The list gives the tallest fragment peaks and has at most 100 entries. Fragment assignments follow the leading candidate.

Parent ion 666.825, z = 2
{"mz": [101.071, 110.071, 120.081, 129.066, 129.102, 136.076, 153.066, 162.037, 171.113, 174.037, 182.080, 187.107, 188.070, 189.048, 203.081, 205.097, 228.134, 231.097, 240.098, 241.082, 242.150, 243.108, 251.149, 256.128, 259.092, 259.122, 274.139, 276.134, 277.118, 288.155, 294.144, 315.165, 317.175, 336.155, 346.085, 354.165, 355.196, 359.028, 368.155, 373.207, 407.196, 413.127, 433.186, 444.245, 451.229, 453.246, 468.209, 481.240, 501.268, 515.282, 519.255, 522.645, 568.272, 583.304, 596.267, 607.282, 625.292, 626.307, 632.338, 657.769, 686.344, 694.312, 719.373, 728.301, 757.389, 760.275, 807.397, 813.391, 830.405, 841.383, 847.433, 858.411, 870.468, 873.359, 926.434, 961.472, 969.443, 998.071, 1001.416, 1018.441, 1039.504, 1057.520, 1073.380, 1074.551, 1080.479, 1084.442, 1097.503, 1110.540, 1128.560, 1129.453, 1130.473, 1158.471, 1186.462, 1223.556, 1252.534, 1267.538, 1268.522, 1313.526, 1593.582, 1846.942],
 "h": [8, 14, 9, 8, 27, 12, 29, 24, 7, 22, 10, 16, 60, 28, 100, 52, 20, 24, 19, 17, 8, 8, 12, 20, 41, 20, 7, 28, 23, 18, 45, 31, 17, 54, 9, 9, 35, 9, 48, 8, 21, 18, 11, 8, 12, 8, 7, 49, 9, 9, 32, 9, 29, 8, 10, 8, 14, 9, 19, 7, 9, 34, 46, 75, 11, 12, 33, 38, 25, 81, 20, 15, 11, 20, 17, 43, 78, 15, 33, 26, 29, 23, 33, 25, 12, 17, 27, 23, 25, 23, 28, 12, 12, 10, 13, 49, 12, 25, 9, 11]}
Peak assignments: 205.097 = y1 +W | 276.134 = y2 +A | 519.255 = y4 +KD | 632.338 = y5 +L | 719.373 = y6 +S | 847.433 = y7 +Q | 961.472 = y8 +N | 481.240 = y8++ | 1074.551 = y9 +L | 259.092 = b2 +EE | 1057.520 = b9 | 1128.560 = b10 +A | 830.405 = y7-NH3 | 241.082 = b2-H2O | 354.165 = b3-H2O | 468.209 = b4-H2O | 596.267 = b5-H2O | 1039.504 = b9-H2O | 1110.540 = b10-H2O | 231.097 = a2 | 315.165 = int(KDA) | 444.245 = int(SLKD) | 101.071 = immonium Q
Interpretation: EELNQSLKDAW
P(correct): 0.99
Not ruled out: -
Modified residues: none; Formula: C58H89N15O21; Calculated mass: 1331.6357 Da; Bonds covered: 8 of 10; Protein match: VPS35 endosomal protein-sorting factor-like (VPS35L, Q7Z3J2); Taxon: Homo sapiens

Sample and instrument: Sample origin: Homo sapiens. Sample conditions: strain: C8166; material: T cell line cells; treatment: uninfected; extract: HLA class I-bound peptides (W6/32 immunoprecipitation). There was no protease digestion in this experiment. Instrument: Orbitrap Fusion Lumos.